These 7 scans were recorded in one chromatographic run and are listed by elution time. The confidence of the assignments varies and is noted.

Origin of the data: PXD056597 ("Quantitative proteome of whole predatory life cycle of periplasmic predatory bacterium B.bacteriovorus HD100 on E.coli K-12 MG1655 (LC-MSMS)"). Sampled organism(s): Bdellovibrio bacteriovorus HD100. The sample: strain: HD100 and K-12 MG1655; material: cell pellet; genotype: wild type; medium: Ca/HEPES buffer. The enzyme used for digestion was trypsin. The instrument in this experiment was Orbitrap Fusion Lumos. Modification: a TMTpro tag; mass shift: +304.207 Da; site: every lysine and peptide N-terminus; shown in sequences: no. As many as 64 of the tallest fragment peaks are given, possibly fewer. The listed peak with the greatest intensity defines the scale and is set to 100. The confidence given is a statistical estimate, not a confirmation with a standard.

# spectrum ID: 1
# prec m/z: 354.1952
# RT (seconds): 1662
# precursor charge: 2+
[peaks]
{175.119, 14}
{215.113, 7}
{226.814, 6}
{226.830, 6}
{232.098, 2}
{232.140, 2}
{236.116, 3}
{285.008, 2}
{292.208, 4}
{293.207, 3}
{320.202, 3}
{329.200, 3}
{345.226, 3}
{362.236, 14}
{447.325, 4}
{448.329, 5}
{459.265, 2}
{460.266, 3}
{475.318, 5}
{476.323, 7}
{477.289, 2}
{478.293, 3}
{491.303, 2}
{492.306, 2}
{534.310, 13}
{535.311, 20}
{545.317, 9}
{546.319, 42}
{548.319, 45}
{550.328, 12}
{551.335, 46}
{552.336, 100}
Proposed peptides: not identified

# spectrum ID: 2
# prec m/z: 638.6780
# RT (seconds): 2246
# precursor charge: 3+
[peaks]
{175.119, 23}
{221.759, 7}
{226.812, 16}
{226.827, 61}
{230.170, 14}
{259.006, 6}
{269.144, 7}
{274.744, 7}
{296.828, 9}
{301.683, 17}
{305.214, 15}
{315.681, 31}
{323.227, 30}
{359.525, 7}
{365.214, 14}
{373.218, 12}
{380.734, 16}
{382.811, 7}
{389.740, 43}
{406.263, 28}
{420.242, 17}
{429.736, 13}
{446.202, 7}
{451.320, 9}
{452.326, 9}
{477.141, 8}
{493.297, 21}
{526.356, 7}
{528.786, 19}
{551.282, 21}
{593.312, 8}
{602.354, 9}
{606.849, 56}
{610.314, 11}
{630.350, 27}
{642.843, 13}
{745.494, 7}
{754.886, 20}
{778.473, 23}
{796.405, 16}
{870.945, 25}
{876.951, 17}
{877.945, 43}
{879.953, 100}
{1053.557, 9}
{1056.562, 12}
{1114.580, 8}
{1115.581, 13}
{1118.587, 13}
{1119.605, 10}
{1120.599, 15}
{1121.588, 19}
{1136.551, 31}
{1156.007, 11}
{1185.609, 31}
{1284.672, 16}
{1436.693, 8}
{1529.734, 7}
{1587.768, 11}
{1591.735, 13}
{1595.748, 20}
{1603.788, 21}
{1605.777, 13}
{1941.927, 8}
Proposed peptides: unknown

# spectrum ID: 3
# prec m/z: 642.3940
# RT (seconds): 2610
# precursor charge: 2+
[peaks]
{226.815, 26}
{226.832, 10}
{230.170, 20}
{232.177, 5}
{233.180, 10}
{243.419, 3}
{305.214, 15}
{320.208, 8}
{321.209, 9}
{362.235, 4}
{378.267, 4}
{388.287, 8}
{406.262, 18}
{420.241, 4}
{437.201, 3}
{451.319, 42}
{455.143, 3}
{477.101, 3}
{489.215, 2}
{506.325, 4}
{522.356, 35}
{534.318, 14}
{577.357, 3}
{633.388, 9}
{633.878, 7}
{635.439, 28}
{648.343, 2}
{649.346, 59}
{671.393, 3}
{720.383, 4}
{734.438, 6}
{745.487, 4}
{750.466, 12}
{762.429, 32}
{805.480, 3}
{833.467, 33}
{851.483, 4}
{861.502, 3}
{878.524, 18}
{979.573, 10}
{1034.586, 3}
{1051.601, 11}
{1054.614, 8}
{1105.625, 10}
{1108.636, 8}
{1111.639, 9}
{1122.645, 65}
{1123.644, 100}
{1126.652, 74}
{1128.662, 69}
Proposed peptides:
1. GATDLAK - 0.60
2. other - 0.40
What each peak is: 305.214: intact tag; 362.235: b1; 451.319: y1; 506.325: a3; 522.356: y2; 534.318: b3; 633.388: p-H2O^2; 633.878: p-NH3^2; 635.439: y3; 649.346: b4; 734.438: a5; 750.466: y4; 762.429: b5; 833.467: b6

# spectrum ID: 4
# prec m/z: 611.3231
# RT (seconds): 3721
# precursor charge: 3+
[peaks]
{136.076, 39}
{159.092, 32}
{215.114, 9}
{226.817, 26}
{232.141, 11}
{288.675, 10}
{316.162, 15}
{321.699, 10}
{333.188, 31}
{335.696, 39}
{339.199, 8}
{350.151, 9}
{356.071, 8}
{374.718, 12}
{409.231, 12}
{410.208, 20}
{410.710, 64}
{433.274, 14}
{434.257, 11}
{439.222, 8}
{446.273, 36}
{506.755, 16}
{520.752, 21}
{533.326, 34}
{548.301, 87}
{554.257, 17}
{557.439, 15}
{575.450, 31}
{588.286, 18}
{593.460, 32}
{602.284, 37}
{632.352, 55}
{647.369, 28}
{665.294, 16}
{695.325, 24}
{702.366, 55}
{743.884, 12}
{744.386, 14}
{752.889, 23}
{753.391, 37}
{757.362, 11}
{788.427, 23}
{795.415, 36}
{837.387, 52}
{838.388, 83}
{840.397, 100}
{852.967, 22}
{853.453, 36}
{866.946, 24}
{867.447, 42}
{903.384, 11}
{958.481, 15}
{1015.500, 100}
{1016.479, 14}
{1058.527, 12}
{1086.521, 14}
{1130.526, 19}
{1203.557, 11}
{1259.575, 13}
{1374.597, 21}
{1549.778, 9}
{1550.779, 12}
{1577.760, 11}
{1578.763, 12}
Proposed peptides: no reliable match
Seems to contain ions of: RDEDGYYWITGR (3+, m/z 612.31): 232.141: y2; 333.188: y3; 446.273: y4; 632.352: y5; 795.415: y6; 958.481: y7; 1015.500: y8; 1130.526: y9; 1203.557: b7; 1259.575: y10; 1374.597: y11

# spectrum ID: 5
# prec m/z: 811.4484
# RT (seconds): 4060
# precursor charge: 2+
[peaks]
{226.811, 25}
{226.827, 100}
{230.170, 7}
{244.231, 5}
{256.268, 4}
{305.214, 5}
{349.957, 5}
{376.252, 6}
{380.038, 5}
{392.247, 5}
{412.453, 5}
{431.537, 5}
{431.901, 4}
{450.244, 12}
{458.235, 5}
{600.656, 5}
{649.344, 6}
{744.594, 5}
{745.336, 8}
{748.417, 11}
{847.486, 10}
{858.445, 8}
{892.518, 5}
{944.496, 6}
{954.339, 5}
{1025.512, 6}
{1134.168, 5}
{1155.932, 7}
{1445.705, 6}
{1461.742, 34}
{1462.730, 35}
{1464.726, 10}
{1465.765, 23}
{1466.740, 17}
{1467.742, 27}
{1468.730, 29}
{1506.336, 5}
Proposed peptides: no confident match

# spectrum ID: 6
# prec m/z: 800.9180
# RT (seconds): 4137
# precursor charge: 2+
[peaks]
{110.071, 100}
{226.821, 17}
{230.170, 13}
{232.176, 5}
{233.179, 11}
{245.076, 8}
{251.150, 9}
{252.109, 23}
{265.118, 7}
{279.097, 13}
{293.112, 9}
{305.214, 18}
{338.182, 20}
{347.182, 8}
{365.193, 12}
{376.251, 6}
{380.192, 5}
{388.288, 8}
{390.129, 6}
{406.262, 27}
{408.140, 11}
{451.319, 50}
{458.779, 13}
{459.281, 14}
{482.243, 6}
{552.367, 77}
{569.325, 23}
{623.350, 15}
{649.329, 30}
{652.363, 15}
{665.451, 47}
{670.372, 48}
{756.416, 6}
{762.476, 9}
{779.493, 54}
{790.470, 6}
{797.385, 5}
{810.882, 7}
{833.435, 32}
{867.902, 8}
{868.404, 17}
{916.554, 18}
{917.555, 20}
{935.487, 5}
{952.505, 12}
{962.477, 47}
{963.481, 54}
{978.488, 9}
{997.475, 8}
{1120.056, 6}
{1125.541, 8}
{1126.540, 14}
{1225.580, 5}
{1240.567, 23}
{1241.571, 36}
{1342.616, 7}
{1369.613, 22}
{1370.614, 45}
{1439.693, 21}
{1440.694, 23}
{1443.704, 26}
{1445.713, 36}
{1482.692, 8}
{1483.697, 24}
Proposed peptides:
1. AVEMQDLSTFR - 0.40
2. other - 0.60
What each peak is: 305.214: intact tag; 376.251: b1; 623.350: y5; 978.488: b6; 997.475: y8; 1225.580: y10
Apparently also in the isolation window: TYTYEYDELHNLTK (3+, m/z 800.08): 451.319: y1; 552.367: y2; 569.325: b2; 665.451: y3; 670.372: b3; 779.493: y4; 833.435: b4; 916.554: y5; 962.477: b5; 1125.541: b6; 1240.567: b7; 1369.613: b8; 1482.692: b9

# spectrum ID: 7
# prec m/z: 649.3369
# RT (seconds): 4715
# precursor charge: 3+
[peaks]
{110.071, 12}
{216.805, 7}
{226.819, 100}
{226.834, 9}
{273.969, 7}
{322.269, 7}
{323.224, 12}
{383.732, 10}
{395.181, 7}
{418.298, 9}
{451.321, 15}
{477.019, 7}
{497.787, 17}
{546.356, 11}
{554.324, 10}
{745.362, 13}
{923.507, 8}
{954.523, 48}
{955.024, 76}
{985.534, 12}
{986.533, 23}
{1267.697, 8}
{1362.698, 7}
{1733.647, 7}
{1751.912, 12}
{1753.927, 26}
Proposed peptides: unknown